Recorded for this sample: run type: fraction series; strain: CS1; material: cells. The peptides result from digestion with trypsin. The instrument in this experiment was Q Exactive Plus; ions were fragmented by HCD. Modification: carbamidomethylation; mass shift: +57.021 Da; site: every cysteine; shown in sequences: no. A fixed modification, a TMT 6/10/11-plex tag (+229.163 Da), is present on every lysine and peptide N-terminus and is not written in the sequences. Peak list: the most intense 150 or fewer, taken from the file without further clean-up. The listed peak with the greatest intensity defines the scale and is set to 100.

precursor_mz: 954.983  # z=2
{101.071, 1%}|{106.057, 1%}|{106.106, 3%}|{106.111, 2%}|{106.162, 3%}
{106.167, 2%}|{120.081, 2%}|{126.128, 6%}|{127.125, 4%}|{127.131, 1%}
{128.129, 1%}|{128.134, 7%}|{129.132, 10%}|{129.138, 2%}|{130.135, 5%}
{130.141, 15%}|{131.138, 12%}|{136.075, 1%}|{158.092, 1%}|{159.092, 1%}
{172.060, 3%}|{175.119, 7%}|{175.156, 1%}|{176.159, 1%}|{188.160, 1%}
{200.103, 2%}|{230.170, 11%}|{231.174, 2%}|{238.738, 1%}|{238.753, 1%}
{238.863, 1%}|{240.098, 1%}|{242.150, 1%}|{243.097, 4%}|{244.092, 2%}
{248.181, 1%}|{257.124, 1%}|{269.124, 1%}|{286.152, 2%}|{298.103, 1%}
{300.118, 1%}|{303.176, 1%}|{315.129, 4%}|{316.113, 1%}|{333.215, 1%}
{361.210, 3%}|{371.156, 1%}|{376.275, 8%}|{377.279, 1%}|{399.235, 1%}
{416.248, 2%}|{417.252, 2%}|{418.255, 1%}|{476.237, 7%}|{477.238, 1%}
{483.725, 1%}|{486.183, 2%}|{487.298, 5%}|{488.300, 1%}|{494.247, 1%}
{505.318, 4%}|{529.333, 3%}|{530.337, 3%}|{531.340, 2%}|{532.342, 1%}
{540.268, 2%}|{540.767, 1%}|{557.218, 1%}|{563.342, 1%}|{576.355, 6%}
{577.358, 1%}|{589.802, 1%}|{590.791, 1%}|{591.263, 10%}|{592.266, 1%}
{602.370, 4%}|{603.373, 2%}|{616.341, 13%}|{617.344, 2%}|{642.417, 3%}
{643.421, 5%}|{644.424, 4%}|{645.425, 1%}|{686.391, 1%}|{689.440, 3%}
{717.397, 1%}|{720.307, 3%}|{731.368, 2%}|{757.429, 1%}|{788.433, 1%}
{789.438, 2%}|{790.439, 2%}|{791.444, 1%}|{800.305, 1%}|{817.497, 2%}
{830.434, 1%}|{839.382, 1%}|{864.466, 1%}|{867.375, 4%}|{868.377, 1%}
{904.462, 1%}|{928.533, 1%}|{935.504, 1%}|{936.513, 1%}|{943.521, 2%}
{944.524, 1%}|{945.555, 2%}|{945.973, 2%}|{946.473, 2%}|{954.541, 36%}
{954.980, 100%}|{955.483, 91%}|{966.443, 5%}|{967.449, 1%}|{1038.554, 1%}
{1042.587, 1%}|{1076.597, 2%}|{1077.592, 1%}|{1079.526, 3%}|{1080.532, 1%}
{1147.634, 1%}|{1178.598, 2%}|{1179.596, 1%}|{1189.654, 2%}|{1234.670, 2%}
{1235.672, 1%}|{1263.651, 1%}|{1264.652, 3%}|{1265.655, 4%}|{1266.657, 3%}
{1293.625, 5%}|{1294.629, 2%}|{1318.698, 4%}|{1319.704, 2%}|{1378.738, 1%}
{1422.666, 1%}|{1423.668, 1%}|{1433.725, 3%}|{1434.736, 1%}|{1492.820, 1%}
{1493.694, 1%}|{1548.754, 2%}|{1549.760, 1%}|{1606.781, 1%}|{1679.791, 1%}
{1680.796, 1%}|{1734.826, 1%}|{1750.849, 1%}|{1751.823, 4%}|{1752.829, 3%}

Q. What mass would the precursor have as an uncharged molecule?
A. Evaluating 2 × (m/z − 1.00728) gives 1907.951 Da.

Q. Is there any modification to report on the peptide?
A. None to report.

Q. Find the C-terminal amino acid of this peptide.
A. Arginine (R).

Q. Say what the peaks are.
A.
175.119  y1 +R
303.176  y2 +Q
487.298  y4 +AL
616.341  y5 +E
731.368  y6 +D
830.434  y7 +V
943.521  y8 +L
1042.587  y9 +V
1189.654  y10 +F
1318.698  y11 +E
1433.725  y12 +D
1548.754  y13 +D
361.210  b1 +M
476.237  b2 +D
591.263  b3 +D
720.307  b4 +E
867.375  b5 +F
966.443  b6 +V
1079.526  b7 +L
1178.598  b8 +V
1293.625  b9 +D
1422.666  b10 +E
1493.694  b11 +A
1606.781  b12 +L
158.092  y1-NH3
286.152  y2-NH3
399.235  y3-NH3
333.215  a1
839.382  a5
945.973  p-H2O++
954.980  p++
242.150  internal LQ
298.103  internal DEA-H2O
316.113  internal DEA
101.071  immonium Q
120.081  immonium F
230.170  cleaved tag
126.128  reporter
127.125  reporter
127.131  reporter
128.129  reporter
128.134  reporter
129.132  reporter
129.138  reporter
130.135  reporter
130.141  reporter
131.138  reporter
231.174  cleaved tag M+1
477.238  b2 M+1
488.300  y4 M+1
592.266  b3 M+1
617.344  y5 M+1
868.377  b5 M+1
944.524  y8 M+1
946.473  p-H2O++ M+1
955.483  p++ M+1
967.449  b6 M+1
1080.532  b7 M+1
1179.596  b8 M+1
1294.629  b9 M+1
1319.704  y11 M+1
1423.668  b10 M+1
1434.736  y12 M+1
1549.760  y13 M+1

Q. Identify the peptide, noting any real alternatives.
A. MDDEFVLVDEALQR
Posterior probability: 99%

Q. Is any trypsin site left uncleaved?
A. Zero.

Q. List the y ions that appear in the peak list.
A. y1, y2, y4, y5, y6, y7, y8, y9, y10, y11, y12 and y13.

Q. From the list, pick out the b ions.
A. b1, b2, b3, b4, b5, b6, b7, b8, b9, b10, b11 and b12.

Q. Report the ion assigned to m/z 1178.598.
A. The signal at m/z 1178.598 corresponds to b8, namely the first 8 residues (MDDEFVLV), charge 1+.